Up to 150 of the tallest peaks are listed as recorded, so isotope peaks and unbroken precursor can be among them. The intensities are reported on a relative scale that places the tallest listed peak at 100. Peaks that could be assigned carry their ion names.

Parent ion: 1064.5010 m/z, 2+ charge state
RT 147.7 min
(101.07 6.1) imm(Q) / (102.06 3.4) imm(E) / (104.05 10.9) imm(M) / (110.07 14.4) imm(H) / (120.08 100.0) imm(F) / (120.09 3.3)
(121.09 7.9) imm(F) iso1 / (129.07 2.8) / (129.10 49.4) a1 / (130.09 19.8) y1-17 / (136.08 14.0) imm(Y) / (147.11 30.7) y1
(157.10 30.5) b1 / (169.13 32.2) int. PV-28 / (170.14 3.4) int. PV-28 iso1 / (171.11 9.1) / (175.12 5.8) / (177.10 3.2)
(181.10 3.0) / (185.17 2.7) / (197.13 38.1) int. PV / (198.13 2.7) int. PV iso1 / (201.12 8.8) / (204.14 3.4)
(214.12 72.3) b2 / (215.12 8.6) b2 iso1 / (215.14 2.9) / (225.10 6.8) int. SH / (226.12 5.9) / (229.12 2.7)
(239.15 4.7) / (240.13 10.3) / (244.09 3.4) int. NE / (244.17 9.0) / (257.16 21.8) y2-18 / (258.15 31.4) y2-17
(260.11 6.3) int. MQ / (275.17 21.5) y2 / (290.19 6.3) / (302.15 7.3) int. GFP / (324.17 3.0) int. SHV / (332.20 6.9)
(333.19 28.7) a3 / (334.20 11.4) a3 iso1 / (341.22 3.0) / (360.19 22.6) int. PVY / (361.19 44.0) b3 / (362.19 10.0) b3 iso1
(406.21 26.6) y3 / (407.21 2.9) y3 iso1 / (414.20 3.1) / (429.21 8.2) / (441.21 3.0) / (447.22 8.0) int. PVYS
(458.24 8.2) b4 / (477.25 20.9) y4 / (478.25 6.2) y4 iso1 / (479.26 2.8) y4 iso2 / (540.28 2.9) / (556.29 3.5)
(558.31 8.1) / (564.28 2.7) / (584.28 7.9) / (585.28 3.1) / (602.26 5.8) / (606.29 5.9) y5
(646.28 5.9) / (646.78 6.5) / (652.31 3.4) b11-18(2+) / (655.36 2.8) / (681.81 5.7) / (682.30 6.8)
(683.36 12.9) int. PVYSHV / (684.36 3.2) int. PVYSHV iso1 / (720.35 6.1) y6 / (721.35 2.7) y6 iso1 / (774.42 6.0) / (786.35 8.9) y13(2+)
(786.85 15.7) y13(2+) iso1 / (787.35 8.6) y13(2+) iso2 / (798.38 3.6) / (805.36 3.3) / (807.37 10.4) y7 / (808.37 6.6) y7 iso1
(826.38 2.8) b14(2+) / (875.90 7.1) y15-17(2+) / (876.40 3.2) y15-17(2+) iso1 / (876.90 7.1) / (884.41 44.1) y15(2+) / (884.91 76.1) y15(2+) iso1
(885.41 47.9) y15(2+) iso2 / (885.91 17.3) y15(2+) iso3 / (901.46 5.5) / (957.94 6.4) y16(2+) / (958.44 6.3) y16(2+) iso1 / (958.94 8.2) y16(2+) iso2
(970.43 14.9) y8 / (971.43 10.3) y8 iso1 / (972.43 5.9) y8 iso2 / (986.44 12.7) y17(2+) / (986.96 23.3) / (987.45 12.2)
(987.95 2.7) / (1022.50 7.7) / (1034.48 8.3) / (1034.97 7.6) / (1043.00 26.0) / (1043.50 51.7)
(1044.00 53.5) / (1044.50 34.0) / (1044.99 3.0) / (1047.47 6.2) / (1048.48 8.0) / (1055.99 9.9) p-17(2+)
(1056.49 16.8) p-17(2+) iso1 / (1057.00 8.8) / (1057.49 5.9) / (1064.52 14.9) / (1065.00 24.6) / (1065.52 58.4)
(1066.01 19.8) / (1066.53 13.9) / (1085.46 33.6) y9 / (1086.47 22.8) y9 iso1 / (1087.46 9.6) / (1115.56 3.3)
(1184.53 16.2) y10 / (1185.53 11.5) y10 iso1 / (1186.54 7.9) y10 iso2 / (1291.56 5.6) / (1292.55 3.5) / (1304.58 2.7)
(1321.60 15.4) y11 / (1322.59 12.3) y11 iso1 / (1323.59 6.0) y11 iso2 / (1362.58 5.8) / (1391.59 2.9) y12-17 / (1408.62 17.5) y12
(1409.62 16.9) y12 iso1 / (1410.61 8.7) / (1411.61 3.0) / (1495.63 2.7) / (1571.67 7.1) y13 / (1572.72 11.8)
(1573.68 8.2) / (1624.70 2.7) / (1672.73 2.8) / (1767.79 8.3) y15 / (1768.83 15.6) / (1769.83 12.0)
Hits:
1. [Carbamyl]-LGFPVYSHVDYSNEAMQK (prob. 99%)
Modifications: carbamylation on the N-terminus; Elemental formula: C95H138N24O30S; Precursor mass error: +6.7 ppm; Intensity explained: 65%; Cleavages seen: 17 of 17; Organism: Homo sapiens; Measured neutral mass: 2126.987 Da; Residues whose order the peaks leave open: none

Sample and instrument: The material is from Homo sapiens. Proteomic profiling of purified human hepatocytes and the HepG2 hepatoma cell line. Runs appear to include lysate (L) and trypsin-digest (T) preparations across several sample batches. Experimental condition: method: Q Exactive, LC-MS/MS. The peptides come from proteins digested with trypsin. Dissociation method: HCD.